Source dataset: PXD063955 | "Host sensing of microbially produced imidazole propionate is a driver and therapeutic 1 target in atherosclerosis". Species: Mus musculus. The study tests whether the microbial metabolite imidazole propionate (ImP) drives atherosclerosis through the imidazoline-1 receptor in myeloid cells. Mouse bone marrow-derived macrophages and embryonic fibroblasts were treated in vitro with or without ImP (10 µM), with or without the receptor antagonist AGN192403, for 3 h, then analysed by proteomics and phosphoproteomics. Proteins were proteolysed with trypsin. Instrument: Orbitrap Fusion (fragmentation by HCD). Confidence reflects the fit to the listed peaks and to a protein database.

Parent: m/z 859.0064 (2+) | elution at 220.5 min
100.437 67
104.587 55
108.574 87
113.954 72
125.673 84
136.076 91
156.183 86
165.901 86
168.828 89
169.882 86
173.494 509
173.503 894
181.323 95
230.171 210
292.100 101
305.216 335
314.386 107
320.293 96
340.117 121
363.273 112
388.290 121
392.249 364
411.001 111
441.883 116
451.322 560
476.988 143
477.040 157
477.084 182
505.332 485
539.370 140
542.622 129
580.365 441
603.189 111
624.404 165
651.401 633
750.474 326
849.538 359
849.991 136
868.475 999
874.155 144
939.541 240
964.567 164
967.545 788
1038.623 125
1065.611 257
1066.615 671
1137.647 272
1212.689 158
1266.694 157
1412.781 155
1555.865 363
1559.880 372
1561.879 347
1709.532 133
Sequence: (tmtpro)-SLFTDVVAEK(tmtpro) [99%]
Mods: a TMTpro tag on the N-terminus and a TMTpro tag on K10; Calculated mass: 1715.9955 Da; Precursor mass error: +1.6 ppm; Explained intensity: 54%; Cleavages seen: 9 of 9; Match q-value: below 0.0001; From protein: Alpha-2-macroglobulin (A2M, Q7SIH1); Position in protein: 72-81; Species: Bos taurus; Residues the ladder does not order: none
Assignments: 451.322 y(1)+, 580.365 y(2)+, 651.401 y(3)+, 750.474 y(4)+, 849.538 y(5)+, 964.567 y(6)+, 1065.611 y(7)+, 1212.689 y(8)+, 392.249 b(1)+, 505.332 b(2)+, 868.475 b(5)+, 967.545 b(6)+, 1066.615 b(7)+, 1137.647 b(8)+, 1266.694 b(9)+, 624.404 a(3)+, 1038.623 a(7)+, 305.216 cleaved tag